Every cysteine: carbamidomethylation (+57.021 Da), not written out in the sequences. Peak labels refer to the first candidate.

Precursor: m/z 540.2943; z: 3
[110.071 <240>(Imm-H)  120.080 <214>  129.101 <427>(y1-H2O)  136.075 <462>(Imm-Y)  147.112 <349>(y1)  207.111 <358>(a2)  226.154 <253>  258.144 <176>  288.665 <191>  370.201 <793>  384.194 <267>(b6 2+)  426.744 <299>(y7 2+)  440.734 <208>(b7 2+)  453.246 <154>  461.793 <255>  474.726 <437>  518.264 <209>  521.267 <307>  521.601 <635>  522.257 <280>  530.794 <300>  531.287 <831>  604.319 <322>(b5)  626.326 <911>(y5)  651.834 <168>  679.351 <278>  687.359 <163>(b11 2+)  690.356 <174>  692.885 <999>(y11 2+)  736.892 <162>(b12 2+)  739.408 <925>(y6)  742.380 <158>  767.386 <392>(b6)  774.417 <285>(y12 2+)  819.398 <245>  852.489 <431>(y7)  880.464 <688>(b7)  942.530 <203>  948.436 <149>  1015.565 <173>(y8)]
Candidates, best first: {"AYNRVYLLNEHVK": "99%"}
Modified residues: none; Molecular formula: C74H115N21O20; Calculated mass: 1617.8627 Da; Precursor error: -1.0 ppm

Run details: The sample: run type: standard. Fragmented by HCD. The sample consists of synthetic peptides.